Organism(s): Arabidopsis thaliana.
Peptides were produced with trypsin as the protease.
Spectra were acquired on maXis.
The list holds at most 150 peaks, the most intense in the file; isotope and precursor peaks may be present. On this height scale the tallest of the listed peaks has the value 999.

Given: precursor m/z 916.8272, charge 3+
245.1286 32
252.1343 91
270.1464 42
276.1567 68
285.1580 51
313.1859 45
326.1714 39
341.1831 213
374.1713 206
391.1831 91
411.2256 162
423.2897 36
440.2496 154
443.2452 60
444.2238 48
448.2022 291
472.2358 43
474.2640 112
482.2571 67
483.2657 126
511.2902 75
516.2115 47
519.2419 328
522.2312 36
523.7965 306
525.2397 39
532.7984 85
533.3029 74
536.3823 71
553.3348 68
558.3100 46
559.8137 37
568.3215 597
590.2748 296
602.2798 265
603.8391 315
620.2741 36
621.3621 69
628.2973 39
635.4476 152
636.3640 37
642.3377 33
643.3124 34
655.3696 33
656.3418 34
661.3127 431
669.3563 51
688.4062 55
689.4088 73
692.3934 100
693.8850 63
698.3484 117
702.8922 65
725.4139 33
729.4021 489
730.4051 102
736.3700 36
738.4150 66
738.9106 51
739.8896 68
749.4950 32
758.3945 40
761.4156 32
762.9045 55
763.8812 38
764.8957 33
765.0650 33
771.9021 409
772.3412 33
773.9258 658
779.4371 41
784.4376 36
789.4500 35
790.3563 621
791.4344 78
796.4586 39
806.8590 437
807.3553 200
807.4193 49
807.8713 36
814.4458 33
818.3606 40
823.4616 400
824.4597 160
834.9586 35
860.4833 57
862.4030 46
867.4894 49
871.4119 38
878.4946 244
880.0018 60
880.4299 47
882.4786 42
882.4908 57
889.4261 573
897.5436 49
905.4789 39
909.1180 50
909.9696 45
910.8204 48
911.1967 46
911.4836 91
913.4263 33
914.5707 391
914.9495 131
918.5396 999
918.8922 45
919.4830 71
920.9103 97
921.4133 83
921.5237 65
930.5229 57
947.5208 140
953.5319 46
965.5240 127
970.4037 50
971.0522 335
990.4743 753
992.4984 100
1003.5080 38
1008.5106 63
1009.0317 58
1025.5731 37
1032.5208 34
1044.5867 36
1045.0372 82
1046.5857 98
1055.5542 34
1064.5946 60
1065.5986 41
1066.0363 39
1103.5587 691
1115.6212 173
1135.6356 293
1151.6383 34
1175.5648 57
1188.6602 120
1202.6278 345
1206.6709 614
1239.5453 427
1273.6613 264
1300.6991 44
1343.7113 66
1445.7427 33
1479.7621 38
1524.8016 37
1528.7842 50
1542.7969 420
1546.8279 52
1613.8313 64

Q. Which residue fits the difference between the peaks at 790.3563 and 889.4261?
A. The difference is 99.0698, which corresponds to valine (V), residue mass 99.0684.

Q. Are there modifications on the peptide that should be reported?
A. Modifications to report: none.

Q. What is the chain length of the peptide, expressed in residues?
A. 29 residues in total.

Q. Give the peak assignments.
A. 990.4743 [y10]; 1103.5587 [y11]; 790.3563 [y8]; 1206.6709 [b13]; 889.4261 [y9]; 661.3127 [y7]; 1542.7969 [y16]; 771.9021 [y16^2+]; 1202.6278 [y12]; 519.2419 [y5]; 590.2748 [y6]; 1135.6356 [b12]; 448.2022 [y4]; 1273.6613 [y13]; 878.4946 [b9]; 341.1831 [AAPT internal]; 411.2256 [b4]; 440.2496 [PTAAV internal]; 947.5208 [b10-H2O]; 965.5240 [b10]; 1188.6602 [b13-H2O]; 692.3934 [b7]; 1046.5857 [b11-H2O]; 252.1343 [APT-H2O internal]; 391.1831 [y3]; 621.3621 [b6]; 276.1567 [y2]; 553.3348 [PTAAVL internal]; 1613.8313 [y17]; 1064.5946 [b11]; 860.4833 [b9-H2O]; 762.9045 [y16-H2O^2+]; 1546.8279 [b17]; 807.4193 [y17^2+]; 910.8204 [p-H2O^3+]; 270.1464 [APT internal]; 779.4371 [b8]; 1065.5986 [b11 iso1]; 871.4119 [y9-H2O]; 1524.8016 [y16-H2O]; 643.3124 [y7-H2O]; 1055.5542 [y23-H2O^2+]; 772.3412 [y8-H2O]; 1445.7427 [y15]; 761.4156 [b8-H2O]

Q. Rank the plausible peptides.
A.
  APIEPIASVSVAAPTAAVLTVEAAAGDEK (98%)

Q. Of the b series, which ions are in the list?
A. b4, b6, b7, b8, b9, b10, b11, b12, b13 and b17.

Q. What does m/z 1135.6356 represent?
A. The m/z 1135.6356 peak is b12, meaning the first 12 residues (APIEPIASVSVA), charge 1+.

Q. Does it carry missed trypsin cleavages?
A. Zero missed sites.